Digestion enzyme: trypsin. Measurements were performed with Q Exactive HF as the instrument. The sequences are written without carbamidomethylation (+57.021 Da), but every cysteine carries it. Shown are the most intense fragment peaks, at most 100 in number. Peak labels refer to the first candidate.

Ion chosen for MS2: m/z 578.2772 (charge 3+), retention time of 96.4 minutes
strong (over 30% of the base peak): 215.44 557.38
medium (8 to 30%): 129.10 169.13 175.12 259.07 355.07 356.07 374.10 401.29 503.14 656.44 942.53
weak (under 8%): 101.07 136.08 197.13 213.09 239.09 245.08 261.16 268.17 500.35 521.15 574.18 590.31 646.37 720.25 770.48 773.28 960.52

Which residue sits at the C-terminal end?
R (arginine).

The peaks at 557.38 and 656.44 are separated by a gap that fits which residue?
The difference is 99.06, which corresponds to valine (V), residue mass 99.07.

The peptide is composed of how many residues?
16 residues in total.

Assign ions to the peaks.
{"imm. Q": 101.07, "y1": 175.12, "b2-64": 213.09, "DE internal": 245.08, "b2-18": 259.07, "b3-18": 374.10, "y3": 401.29, "y4": 500.35, "b4-18": 503.14, "b4": 521.15, "y5": 557.38, "b5-18": 574.18, "y6": 656.44, "b6": 720.25, "y7": 770.48, "b7-18": 773.28, "y9": 942.53}

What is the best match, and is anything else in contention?
EM[Oxidation]DEAQAGDNVGVLLR
Estimated confidence: confident

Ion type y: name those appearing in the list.
y1, y3, y4, y5, y6, y7 and y9.

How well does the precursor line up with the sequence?
The error is 0.0 ppm, given a calculated m/z of 578.2772.

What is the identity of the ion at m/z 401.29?
The ion y3 accounts for m/z 401.29: the last 3 residues (LLR), charge 1+.

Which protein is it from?
Elongation factor Tu (tuf, B9L7I8, Nautilia profundicola), residues 270 to 285.